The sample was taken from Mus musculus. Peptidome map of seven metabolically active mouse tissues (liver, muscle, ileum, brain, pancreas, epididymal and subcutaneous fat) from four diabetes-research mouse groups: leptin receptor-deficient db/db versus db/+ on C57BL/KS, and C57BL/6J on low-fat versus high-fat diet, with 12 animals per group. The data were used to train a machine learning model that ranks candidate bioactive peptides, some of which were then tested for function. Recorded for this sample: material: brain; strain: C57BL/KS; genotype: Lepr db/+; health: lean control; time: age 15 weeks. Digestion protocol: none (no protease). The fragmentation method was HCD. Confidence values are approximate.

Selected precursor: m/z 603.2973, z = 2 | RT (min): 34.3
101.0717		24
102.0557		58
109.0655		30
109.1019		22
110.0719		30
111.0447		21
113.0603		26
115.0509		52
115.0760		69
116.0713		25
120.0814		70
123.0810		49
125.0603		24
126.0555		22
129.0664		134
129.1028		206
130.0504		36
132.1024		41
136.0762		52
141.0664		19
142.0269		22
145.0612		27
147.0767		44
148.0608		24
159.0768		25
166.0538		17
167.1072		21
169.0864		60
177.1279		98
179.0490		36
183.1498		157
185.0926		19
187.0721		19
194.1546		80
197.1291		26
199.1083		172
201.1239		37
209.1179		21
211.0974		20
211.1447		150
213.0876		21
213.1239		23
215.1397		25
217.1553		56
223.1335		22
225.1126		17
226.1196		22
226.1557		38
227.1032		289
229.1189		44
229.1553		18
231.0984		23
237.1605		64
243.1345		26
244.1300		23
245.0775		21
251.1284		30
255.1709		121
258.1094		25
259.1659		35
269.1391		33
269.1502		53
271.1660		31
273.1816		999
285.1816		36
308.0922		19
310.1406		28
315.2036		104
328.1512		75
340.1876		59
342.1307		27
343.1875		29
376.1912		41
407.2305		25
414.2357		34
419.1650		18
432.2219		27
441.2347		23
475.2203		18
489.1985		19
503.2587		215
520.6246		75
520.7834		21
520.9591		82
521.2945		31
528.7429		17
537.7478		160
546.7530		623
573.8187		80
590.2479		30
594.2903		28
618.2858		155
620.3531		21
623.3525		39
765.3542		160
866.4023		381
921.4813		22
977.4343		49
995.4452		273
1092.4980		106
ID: LPETFDAREQ, confident, 99%
Modifications: none
Matched intensity: 43%
Bond coverage: 8 of 9
Source protein: Cathepsin B (Ctsb, P10605)
Residues: 80-89
Taxon: Mus musculus
Precursor neutral mass: 1204.580 Da
Order not shown by the fragments: R8-E9
Labelled peaks: 101.07 is imm Q; 102.06 is imm E; 120.08 is imm F; 129.07 is y1-H2O; 130.05 is y1-NH3; 147.08 is y1; 183.15 is a2; 211.14 is b2; 258.11 is y2-H2O; 310.14 is internal-PET-H2O; 328.15 is internal-PET; 340.19 is b3; 432.22 is y3; 441.23 is b4; 475.22 is internal-PETF; 503.26 is y4; 537.75 is y9-H2O(2+); 546.75 is y9(2+); 590.25 is internal-PETFD; 594.29 is precursor-H2O(2+); 618.29 is y5; 765.35 is y6; 866.40 is y7; 977.43 is y8-H2O; 995.45 is y8; 1092.50 is y9